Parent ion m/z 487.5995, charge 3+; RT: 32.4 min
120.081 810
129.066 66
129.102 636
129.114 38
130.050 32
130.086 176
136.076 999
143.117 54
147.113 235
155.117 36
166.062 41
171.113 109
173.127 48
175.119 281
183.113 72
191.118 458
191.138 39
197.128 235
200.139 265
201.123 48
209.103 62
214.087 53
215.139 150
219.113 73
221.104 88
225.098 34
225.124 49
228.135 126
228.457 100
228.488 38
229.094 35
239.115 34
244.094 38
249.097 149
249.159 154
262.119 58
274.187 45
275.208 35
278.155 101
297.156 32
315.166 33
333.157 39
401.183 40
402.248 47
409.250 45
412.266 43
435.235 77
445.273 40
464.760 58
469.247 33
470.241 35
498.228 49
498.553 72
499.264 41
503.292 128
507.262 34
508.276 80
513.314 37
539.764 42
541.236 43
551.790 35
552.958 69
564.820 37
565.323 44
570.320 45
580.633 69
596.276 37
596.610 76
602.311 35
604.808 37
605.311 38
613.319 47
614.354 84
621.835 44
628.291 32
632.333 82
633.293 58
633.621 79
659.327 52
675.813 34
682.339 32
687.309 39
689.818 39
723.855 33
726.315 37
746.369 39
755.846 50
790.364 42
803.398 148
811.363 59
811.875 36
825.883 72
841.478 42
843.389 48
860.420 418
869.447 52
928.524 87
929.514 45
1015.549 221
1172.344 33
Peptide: AFNLSSNLTTHKK (99%)
Mods: none; Formula: C64H105N19O20; Explained intensity: 34%; Bonds covered: 10 of 12; Source protein: Zinc finger protein 107 (ZNF107, Q9UII5); Protein positions: 756-768; Protein's organism: Homo sapiens; Measured neutral mass: 1459.777 Da; Order not shown by the fragments: A1-F2, N7-L8
Peak annotations: 120.081 immonium F, 129.102 y1-H2O+, 130.086 y1-NH3+, 147.113 y1+, 191.118 a2+, 219.113 b2+, 275.208 y2+, 297.156 internal NLS-H2O, 315.166 internal NLS, 333.157 b3+, 412.266 y3+, 464.760 y8++, 508.276 y9++, 513.314 y4+, 564.820 y10++, 565.323 y10++ isotope, 613.319 y11-NH3++, 614.354 y5+, 621.835 y11++, 841.478 y7+, 928.524 y8+, 1015.549 y9+

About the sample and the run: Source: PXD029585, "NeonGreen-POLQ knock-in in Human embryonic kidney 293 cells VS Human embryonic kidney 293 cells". The specimen is from Homo sapiens. The sample: strain: HEK-293T; material: nuclear extract; extract: mNeonGreen-Trap immunoprecipitation. Digestion was done with trypsin. MS instrument: Orbitrap Exploris 480 | fragmentation: HCD.